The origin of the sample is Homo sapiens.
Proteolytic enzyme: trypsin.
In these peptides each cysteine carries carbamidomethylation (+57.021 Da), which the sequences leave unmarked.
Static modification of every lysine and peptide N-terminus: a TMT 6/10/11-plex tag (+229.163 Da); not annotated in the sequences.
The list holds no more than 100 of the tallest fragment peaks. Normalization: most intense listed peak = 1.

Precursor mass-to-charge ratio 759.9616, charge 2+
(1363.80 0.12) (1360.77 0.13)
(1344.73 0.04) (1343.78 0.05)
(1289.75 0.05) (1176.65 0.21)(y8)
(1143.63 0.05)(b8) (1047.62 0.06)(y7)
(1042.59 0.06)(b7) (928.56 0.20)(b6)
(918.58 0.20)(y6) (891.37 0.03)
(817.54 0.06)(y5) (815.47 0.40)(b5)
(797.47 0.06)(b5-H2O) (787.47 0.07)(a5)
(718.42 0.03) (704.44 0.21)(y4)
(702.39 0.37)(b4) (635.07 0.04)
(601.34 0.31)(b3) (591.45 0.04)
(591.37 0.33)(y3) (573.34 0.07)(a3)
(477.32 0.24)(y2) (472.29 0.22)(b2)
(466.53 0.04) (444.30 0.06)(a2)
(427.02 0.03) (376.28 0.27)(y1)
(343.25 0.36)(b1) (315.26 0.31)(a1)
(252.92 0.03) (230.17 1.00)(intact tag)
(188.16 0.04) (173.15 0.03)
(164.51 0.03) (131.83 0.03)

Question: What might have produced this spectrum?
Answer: LEETLLNTK - almost certain